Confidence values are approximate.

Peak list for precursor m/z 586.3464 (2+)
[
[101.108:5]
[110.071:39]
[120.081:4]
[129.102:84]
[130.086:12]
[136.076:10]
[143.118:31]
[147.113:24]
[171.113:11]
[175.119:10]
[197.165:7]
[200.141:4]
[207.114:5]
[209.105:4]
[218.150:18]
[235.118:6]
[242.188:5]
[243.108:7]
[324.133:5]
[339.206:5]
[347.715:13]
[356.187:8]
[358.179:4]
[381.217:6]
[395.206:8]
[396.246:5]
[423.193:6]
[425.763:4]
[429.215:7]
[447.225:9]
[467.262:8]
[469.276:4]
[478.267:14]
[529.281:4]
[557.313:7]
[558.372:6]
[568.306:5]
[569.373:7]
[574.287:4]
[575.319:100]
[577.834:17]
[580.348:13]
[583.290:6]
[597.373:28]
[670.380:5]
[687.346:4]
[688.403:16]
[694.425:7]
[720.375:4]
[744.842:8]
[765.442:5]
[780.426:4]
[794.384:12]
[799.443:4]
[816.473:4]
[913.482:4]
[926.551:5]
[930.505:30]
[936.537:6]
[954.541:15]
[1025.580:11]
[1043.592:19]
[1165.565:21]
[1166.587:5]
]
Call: KLNQLPPYAK [confident]
Modifications: none
Formula: C55H90N14O14
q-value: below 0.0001
Source protein: Sel1 domain protein repeat-containing protein (Amuc_2163, B2UPU2)
Location: 370-379
Species: Akkermansia muciniphila
Neutral mass: 1170.678 Da
Stretches of unproven order: N3-Q4
Identified fragments: {"a1": 101.108, "y1-18": 129.102, "y1-17": 130.086, "imm. Y": 136.076, "y1": 147.113, "y2-18": 200.141, "y2": 218.150, "b2": 242.188, "NQ internal": 243.108, "b3-17": 339.206, "b6^2": 347.715, "PPY internal": 358.179, "y3": 381.217, "b7^2": 396.246, "PPYA internal": 429.215, "b4-17": 467.262, "LNQL internal": 469.276, "y4": 478.267, "y5": 575.319, "precursor-17^2": 577.834, "b5-17": 580.348, "b5": 597.373, "y6": 688.403, "b6": 694.425, "y7-17": 799.443, "y8-17": 913.482, "a8": 926.551, "y8": 930.505, "b8-18": 936.537, "b8": 954.541, "b9": 1025.580, "y9": 1043.592}

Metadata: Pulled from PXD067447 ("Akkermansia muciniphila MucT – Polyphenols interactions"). The material is from Akkermansia muciniphila ATCC BAA-835. Experimental condition: strain: MucT (ATCC BAA-835); material: cells; medium: basal medium; treatment: vehicle control; time: 12 h. Enzyme: trypsin. MS/MS on Orbitrap Exploris 480, fragmentation by HCD.